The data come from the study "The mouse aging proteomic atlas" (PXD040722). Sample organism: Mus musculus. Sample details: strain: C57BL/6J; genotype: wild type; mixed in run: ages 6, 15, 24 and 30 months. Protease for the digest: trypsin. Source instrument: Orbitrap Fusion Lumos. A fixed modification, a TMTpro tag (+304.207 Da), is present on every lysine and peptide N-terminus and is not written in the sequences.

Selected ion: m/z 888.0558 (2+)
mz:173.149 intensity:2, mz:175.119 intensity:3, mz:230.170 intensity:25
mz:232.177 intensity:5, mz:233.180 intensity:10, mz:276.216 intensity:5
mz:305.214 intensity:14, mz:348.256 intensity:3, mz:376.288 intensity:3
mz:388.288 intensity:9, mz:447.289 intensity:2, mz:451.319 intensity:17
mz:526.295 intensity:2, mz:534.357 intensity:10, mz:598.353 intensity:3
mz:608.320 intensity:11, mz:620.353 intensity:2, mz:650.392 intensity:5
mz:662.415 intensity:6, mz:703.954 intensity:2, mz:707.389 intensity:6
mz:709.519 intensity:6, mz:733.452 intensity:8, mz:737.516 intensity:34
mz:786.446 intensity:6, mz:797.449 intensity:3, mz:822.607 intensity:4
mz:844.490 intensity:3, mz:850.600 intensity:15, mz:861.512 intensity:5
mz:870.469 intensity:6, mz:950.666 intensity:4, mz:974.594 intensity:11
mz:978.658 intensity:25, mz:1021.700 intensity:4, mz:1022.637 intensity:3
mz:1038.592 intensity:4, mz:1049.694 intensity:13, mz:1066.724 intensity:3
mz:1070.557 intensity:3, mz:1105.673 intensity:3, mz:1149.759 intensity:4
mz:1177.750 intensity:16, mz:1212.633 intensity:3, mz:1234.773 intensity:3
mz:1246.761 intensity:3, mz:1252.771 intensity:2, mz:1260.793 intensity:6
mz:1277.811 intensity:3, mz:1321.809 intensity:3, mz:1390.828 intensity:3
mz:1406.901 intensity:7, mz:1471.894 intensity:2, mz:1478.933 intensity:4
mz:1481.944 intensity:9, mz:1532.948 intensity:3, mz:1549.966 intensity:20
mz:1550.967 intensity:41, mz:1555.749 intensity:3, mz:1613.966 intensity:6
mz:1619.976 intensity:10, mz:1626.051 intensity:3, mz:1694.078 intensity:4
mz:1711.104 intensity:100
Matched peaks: 451.319: y1, 598.353: y2, 797.449: y4, 1038.592: y6, 737.516: b1, 850.600: b2, 978.658: b3, 1049.694: b4, 1177.750: b5, 534.357: y2-CH4SO, 662.415: y3-CH4SO, 733.452: y4-CH4SO, 861.512: y5-CH4SO, 974.594: y6-CH4SO, 1260.793: b6-CH4SO, 709.519: a1, 822.607: a2, 950.666: a3, 1021.700: a4, 1149.759: a5, 305.214: whole tag
Sequence: KLQAQM[Oxidation]K
Estimated confidence: confident
PTMs: oxidation on M6; Theoretical neutral mass: 1774.0957 Da; Precursor error: +0.8 ppm; Explained intensity: 37%; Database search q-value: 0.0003; Precursor neutral mass: 1774.097 Da; Order not shown by the fragments: none